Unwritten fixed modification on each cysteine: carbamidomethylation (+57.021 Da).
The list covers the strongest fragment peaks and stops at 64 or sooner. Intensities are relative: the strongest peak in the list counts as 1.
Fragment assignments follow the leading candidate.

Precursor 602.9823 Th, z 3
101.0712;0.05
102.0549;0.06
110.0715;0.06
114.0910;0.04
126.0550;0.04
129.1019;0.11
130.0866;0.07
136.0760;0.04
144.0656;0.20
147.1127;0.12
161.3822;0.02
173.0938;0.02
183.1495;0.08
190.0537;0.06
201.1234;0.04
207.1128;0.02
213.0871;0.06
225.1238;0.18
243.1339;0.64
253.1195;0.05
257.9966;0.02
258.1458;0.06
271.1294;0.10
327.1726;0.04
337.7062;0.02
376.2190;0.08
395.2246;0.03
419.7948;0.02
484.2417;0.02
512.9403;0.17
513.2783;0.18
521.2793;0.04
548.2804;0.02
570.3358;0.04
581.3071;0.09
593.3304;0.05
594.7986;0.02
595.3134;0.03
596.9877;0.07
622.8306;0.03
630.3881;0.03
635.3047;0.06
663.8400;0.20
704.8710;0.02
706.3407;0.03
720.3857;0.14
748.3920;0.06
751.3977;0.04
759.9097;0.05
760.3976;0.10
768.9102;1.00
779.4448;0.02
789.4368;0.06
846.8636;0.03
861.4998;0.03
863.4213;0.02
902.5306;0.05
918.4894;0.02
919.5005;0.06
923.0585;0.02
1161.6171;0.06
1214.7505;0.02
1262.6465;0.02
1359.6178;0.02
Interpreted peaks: imm Q = 101.0712 | imm E = 102.0549 | imm H = 110.0715 | y1-18 = 129.1019 | y1-17 = 130.0866 | a1 = 144.0656 | y1 = 147.1127 | internal IS = 201.1234 | a2 = 243.1339 | b2-18 = 253.1195 | y2-17 = 258.1458 | b2 = 271.1294 | y3 = 376.2190 | y14(3+) = 512.9403 | y14(3+) isotope = 513.2783 | b9-18(2+) = 521.2793 | y11(2+) = 595.3134 | parent-18(3+) = 596.9877 | y6 = 635.3047 | y12(2+) = 663.8400 | y13(2+) = 720.3857 | y7 = 748.3920 | y14-18(2+) = 759.9097 | y14-17(2+) = 760.3976 | y14(2+) = 768.9102 | y8 = 863.4213
Top hit: [Acetyl]-EVPIHRVADISGDTQK (very strong, 99%)
Formula: C77H127N23O27
Monoisotopic mass: 1805.9272 Da
Explained intensity: 71%
Bond coverage: 9 of 15
From protein: Staphylococcal nuclease domain-containing protein 1 (SND1, Q7KZF4)
Protein positions: 498-513
Organism: Homo sapiens
Precursor neutral mass: 1805.925 Da

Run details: Species sampled: Homo sapiens. Cleaved with trypsin. The experiment used HCD for fragmentation.